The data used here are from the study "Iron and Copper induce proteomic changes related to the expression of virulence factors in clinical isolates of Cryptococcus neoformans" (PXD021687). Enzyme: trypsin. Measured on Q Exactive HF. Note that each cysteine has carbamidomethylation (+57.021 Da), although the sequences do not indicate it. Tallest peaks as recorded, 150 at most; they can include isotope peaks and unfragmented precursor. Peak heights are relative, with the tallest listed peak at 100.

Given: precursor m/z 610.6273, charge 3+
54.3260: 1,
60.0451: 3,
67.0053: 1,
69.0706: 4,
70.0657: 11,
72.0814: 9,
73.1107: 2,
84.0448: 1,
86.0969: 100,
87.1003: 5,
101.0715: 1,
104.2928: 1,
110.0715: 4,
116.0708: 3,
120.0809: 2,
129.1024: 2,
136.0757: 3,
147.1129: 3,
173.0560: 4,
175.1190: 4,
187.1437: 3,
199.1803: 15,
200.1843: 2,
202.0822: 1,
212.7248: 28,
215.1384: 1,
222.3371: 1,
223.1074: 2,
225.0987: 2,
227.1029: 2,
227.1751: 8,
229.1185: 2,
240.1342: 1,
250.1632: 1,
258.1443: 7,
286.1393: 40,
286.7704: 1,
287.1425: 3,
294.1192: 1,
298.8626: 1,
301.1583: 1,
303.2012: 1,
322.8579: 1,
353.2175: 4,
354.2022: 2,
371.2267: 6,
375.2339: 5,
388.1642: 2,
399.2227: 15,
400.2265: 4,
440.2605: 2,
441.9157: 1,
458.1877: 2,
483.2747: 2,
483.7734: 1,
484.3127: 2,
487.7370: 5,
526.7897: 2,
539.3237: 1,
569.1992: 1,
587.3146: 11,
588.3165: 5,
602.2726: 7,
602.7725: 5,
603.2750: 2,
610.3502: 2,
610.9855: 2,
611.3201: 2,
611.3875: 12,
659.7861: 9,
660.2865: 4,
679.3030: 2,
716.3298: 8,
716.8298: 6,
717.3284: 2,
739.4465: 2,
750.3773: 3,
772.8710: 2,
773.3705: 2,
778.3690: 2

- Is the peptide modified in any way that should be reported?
  Yes. What should be reported: deamidation on N9.

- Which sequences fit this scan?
  1) GDIIIDGGN[Deamidated]SHYPDSIR [fairly high, 95%]

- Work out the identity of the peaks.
  60.0451 Imm-S, 70.0657 Imm-P, 86.0969 Imm-L/I, 87.1003 Imm-L/I iso1, 110.0715 Imm-H, 136.0757 Imm-Y, 173.0560 b2, 175.1190 y1, 199.1803 II-CO internal, 200.1843 II-CO internal iso1, 225.0987 SH internal, 227.1751 II internal, 229.1185 DI internal, 258.1443 a3, 286.1393 b3, 287.1425 b3 iso1, 371.2267 a4, 375.2339 y3, 388.1642 SHY internal, 399.2227 b4, 400.2265 b4 iso1, 487.7370 y8²⁺, 587.3146 y5, 588.3165 y5 iso1, 602.2726 y11²⁺, 602.7725 y11²⁺ iso1, 603.2750 y11²⁺ iso2, 659.7861 y12²⁺, 660.2865 y12²⁺ iso1, 716.3298 y13²⁺, 716.8298 y13²⁺ iso1, 717.3284 y13²⁺ iso2, 750.3773 y6, 772.8710 y14²⁺, 773.3705 y14²⁺ iso1

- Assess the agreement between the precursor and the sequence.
  theoretical_mz=610.6270; error=+0.5 ppm.